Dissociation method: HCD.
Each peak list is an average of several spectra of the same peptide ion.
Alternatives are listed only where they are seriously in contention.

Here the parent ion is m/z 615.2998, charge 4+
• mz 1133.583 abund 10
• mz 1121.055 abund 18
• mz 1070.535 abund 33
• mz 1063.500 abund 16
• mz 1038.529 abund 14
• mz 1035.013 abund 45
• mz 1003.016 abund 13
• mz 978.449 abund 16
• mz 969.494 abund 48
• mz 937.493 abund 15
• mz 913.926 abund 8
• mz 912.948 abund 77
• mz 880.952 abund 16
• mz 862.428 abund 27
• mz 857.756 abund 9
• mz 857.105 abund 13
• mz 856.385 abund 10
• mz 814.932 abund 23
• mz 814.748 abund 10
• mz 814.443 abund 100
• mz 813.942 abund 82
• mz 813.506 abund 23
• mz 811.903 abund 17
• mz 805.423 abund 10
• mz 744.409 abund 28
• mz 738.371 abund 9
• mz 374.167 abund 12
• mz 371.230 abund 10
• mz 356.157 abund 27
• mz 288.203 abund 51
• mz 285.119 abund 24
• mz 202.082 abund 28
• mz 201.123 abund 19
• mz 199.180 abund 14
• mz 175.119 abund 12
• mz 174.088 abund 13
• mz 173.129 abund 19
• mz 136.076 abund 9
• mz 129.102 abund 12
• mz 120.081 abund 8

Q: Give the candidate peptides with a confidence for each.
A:
1) NSTAM(+15.99)LTTFNEVNM(+15.99)KPIMDLR (high, 95%)

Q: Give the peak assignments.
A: 120.081 -> imm F, 174.088 -> a2, 175.119 -> y1, 202.082 -> b2, 285.119 -> b3-H2O, 288.203 -> y2, 356.157 -> b4-H2O, 374.167 -> b4, 738.371 -> y12 2+, 744.409 -> y6, 811.903 -> y13 2+, 862.428 -> y14 2+, 880.952 -> y15-CH4SO 2+, 912.948 -> y15 2+, 937.493 -> y16-CH4SO 2+, 969.494 -> y16 2+, 1133.583 -> y9

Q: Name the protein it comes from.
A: Dihydrolipoyllysine-residue succinyltransferase component of 2-oxoglutarate dehydrogenase complex (sucB, P0AFG6), residues 197 to 217.

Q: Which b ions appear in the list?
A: b2 and b4.

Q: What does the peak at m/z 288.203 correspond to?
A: The identity of the m/z 288.203 peak is y2: the last 2 residues (LR), charge 1+.

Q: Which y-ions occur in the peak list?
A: y1, y2, y6, y9, y12, y13, y14, y15 and y16.